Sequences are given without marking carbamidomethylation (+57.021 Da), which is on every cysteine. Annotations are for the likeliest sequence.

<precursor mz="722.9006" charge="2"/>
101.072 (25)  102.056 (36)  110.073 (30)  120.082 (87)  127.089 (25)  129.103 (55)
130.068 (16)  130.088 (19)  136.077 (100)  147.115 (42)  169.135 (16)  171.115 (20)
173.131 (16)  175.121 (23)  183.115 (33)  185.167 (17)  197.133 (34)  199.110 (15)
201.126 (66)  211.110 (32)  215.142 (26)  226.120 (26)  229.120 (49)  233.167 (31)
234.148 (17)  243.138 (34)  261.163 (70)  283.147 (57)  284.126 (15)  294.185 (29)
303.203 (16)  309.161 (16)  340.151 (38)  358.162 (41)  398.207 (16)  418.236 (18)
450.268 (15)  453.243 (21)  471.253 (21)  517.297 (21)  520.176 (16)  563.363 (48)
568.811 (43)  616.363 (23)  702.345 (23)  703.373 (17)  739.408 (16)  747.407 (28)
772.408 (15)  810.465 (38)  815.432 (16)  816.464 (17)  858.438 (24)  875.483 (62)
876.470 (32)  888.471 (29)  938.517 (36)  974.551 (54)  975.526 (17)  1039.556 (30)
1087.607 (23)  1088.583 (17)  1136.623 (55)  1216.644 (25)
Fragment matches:
* 147.115 = y1 +K
* 303.203 = y3 +GV
* 418.236 = y4 +D
* 517.297 = y5 +V
* 616.363 = y6 +V
* 747.407 = y7 +M
* 974.551 = y9 +VQ
* 1087.607 = y10 +L
* 1216.644 = y11 +E
* 229.120 = b2 +EV
* 358.162 = b3 +E
* 471.253 = b4 +L
* 129.103 = y1-H2O
* 130.088 = y1-NH3
* 858.438 = y8-NH3
* 211.110 = b2-H2O
* 340.151 = b3-H2O
* 453.243 = b4-H2O
* 102.056 = a1
* 201.126 = a2
* 101.072 = imm. Q
Possible identities:
1. EVELVQMVVDGVK	99%
Modifications: none
Precursor error: +15.4 ppm
Explained intensity: 34%
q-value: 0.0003
Protein's organism: Homo sapiens
Precursor neutral mass: 1443.787 Da
Order taken from the database: E1-V2, V5-Q6, G11-V12

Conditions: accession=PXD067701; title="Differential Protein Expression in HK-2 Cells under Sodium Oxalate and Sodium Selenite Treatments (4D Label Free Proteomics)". Material from Homo sapiens was analysed. Conditions of this sample: strain: HK-2; material: cells; treatment: sodium oxalate. For digestion, trypsin was used. For these measurements the instrument was Q Exactive and fragmentation was done by HCD.